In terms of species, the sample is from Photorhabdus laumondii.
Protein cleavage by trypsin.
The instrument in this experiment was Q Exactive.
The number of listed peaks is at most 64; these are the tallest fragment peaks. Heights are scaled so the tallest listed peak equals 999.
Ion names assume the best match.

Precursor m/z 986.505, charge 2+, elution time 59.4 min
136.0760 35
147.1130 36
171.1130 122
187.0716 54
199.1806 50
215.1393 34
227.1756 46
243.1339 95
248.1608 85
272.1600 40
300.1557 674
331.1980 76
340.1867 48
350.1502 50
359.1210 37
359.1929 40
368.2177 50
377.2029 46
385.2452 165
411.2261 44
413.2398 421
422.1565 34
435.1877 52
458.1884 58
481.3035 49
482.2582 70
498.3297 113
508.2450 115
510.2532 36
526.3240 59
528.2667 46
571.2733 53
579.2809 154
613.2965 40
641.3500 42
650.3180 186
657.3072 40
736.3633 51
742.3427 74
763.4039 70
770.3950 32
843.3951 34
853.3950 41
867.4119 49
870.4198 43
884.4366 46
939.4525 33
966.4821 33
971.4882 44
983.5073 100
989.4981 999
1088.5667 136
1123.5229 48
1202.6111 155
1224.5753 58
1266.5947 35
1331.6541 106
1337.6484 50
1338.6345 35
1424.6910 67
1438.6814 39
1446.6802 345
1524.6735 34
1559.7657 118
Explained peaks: 147.1130 y1 +K | 248.1608 y2 +T | 377.2029 y3 +E | 508.2450 y4 +M | 579.2809 y5 +A | 650.3180 y6 +A | 763.4039 y7 +I | 989.4981 y9 +PE | 1088.5667 y10 +V | 1202.6111 y11 +N | 1331.6541 y12 +E | 1446.6802 y13 +D | 1559.7657 y14 +I | 171.1130 b2 +LG | 300.1557 b3 +E | 413.2398 b4 +L | 526.3240 b5 +I | 641.3500 b6 +D | 770.3950 b7 +E | 884.4366 b8 +N | 983.5073 b9 +V | 359.1929 y3-H2O | 971.4882 y9-H2O | 867.4119 b8-NH3 | 966.4821 b9-NH3 | 272.1600 a3 | 385.2452 a4 | 498.3297 a5 | 187.0716 GE internal | 199.1806 LI-CO internal | 215.1393 EL-CO internal | 227.1756 LI internal | 243.1339 EL internal | 340.1867 PEI internal | 359.1210 DEN internal | 411.2261 PEIA internal | 458.1884 DENV internal | 482.2582 PEIAA internal | 613.2965 PEIAAM internal
Best hit: LGELIDENVPEIAAMETK
Estimated confidence: almost certain
Other candidates: none close
Molecular formula: C85H142N20O31S; Cleavages seen: 15 of 17; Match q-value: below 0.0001; Order not fixed by the main ion series: L1-G2, P10-E11